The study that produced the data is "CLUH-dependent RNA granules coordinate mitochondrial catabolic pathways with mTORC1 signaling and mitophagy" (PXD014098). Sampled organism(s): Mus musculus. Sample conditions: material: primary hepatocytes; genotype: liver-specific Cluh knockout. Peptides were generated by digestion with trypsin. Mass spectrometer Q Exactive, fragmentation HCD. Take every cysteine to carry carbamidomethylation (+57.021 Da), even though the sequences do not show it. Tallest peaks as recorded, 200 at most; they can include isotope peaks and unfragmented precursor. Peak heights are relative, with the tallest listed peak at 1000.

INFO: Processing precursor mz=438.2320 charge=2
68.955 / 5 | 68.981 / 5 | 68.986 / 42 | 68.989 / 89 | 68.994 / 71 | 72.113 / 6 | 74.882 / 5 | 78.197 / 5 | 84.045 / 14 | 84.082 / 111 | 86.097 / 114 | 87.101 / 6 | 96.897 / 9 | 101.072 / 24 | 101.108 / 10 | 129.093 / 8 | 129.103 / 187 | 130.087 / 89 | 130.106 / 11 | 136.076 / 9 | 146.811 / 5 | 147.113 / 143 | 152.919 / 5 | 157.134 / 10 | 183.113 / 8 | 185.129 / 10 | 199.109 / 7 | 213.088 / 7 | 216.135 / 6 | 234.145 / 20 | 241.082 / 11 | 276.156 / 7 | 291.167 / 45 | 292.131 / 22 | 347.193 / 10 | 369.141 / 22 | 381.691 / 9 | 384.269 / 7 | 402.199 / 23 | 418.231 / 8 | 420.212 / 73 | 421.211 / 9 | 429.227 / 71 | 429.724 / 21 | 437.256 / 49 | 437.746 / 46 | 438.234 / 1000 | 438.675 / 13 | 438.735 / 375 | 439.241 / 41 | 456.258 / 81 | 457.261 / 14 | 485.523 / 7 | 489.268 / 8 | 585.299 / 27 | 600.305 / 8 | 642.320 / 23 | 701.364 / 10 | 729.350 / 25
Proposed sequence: IARDEGSK
Estimated probability: 0.99
PTMs: none; Mass error: -1.6 ppm; Explained intensity: 82%; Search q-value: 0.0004; Protein match: ADP/ATP translocase 2 (Slc25a5, P51881); Species: Mus musculus
Assigned peaks: imm E-H2O (84.045) | imm K-NH3 (84.082) | imm L/I (86.097) | imm L/I M+1 (87.101) | imm K (101.108) | y1-H2O+ (129.103) | y1-NH3+ (130.087) | y1-H2O+ M+1 (130.106) | y1+ (147.113) | a2+ (157.134) | b2+ (185.129) | y2-H2O+ (216.135) | y2+ (234.145) | y3+ (291.167) | y7++ (381.691) | y4-H2O+ (402.199) | y4+ (420.212) | prec-H2O++ (429.227) | prec++ (438.234) | prec++ M+1 (438.735) | prec++ M+2 (439.241) | b4+ (456.258) | b4+ M+1 (457.261) | b5+ (585.299) | b6+ (642.320) | a7+ (701.364) | b7+ (729.350)